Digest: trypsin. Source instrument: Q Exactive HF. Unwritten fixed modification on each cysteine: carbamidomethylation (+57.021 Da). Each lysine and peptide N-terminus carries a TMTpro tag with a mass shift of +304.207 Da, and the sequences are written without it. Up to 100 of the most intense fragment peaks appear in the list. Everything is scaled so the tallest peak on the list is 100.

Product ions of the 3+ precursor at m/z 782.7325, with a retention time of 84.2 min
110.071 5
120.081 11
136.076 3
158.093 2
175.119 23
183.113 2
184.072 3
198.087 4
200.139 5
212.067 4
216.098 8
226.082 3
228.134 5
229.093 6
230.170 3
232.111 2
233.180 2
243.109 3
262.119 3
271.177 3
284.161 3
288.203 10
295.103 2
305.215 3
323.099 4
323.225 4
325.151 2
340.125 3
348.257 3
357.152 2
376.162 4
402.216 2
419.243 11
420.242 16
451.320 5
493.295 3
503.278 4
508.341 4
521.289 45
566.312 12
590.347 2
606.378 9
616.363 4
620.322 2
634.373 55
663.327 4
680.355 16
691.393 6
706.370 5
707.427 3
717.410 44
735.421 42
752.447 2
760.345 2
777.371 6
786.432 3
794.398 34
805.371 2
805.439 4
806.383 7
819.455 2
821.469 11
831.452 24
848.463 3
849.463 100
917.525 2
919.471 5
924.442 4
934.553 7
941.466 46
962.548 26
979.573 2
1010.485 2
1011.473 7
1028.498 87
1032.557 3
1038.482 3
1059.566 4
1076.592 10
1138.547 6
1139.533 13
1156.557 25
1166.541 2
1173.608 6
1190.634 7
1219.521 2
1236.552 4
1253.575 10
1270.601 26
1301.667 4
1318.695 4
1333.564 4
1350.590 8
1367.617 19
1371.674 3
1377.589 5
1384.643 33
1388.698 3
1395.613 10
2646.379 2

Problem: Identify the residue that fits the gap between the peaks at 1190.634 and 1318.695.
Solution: That is a gap of 128.061, so it matches glutamine (Q) (residue mass 128.059).

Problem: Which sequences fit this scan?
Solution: DTLTNINNQSFNNFMLR
Confidence in the match: near certain

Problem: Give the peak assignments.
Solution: Imm-F at 120.081, y1-NH3 at 158.093, y1 at 175.119, internal TN-H2O at 198.087, internal NI-CO at 200.139, internal TN at 216.098, internal NI at 228.134, internal NN at 229.093, internal NQ at 243.109, internal FN at 262.119, y2-NH3 at 271.177, y2 at 288.203, whole tag at 305.215, internal NNQ at 357.152, internal FNN at 376.162, y3-NH3 at 402.216, y3 at 419.243, b1 at 420.242, a2 at 493.295, b2-H2O at 503.278, b2 at 521.289, y4 at 566.312, a3 at 606.378, b3-H2O at 616.363, b3 at 634.373, y5-NH3 at 663.327, y5 at 680.355, a4 at 707.427, b4-H2O at 717.410, b4 at 735.421, y6-NH3 at 777.371, y6 at 794.398, y13++ at 806.383, a5 at 821.469, b5-H2O at 831.452, b5 at 849.463, y7-NH3 at 924.442, a6 at 934.553, y7 at 941.466, b6 at 962.548, y8-H2O at 1010.485, y8-NH3 at 1011.473, y8 at 1028.498, b7-NH3 at 1059.566, b7 at 1076.592, y9-H2O at 1138.547, y9-NH3 at 1139.533, y9 at 1156.557, b8-NH3 at 1173.608, b8 at 1190.634, y10-NH3 at 1253.575, y10 at 1270.601, b9-NH3 at 1301.667, b9 at 1318.695, y11-NH3 at 1367.617, y11 at 1384.643, b10-NH3 at 1388.698

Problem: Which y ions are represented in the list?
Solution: y1, y2, y3, y4, y5, y6, y7, y8, y9, y10, y11 and y13.

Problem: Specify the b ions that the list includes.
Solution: b1, b2, b3, b4, b5, b6, b7, b8 and b9.